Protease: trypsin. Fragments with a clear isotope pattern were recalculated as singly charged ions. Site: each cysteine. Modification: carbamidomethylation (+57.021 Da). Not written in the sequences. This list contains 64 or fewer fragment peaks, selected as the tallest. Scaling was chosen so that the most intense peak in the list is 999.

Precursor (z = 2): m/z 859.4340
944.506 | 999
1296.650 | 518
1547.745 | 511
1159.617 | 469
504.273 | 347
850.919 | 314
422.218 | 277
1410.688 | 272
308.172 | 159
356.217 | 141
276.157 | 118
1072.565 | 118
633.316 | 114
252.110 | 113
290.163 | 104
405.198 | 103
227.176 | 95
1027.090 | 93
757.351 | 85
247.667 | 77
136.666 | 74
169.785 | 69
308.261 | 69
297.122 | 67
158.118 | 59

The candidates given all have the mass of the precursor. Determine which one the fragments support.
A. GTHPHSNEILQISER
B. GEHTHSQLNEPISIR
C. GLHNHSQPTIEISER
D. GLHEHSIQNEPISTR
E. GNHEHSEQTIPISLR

Option C. Ion types: b and y; matched: 1 for A, 0 for B, 10 for C, 3 for D and 0 for E.

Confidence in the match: 0.99
Assigned peaks:
252.110 → int(HN)
290.163 → b3-H2O
308.172 → b3
356.217 → int(IEI)
422.218 → b4
504.273 → y4
633.316 → y5
757.351 → b7-NH3
850.919 → parent-NH3++
944.506 → y8
1072.565 → y9
1159.617 → y10
1296.650 → y11
1410.688 → y12
1547.745 → y13